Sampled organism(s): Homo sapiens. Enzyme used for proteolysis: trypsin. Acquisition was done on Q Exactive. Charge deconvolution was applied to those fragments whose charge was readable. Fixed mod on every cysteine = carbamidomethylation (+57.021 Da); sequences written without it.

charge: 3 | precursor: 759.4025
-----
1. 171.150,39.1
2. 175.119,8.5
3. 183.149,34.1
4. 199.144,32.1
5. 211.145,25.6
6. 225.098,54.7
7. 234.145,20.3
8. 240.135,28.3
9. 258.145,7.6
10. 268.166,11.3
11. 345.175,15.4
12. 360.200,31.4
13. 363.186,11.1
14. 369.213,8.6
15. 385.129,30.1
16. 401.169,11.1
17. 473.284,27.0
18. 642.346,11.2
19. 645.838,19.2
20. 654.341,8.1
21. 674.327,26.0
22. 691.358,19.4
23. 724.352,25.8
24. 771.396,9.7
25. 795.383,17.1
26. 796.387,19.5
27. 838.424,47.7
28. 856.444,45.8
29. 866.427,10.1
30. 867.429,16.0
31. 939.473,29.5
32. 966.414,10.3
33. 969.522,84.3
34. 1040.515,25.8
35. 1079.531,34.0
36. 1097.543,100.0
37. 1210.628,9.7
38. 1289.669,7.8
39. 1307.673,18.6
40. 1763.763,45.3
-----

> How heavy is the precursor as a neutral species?
The calculation (m/z − 1.00728) × 3 returns 2275.186 Da.

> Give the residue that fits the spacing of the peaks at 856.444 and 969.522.
The spacing comes out at 113.078. That corresponds to leucine or isoleucine (L/I), residue mass 113.084.

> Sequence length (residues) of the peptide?
20 residues long.

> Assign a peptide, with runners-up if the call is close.
1. VVEKPSTDLPLGTTFW[Dioxidation]LGQR: 90%

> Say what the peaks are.
y1 175.12, y3 360.20, y4 473.28, y5 691.36, y6 838.42, y7 939.47, y8 1040.52, y9 1097.54, y10 1210.63, y11 1307.67, y11^2 654.34, b2 199.14, b8 856.44, b9 969.52, y5-17 674.33, y9-18 1079.53, y11-18 1289.67, y11-17^2 645.84, b5-18^2 268.17, a2 171.15, internal LP-28 183.15, internal LP 211.15, internal EK-18 240.14, internal EK 258.15, internal PLGT 369.21, internal PSTD 401.17

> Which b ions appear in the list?
b2, b8 and b9.

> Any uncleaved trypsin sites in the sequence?
Zero.

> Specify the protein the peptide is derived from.
Protein kinase C-binding protein NELL2 (NELL2, Q99435), residues 175 to 194.

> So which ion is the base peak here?
You are looking at y9 at m/z 1097.543, which corresponds to the last 9 residues (GTTFWLGQR), charge 1+.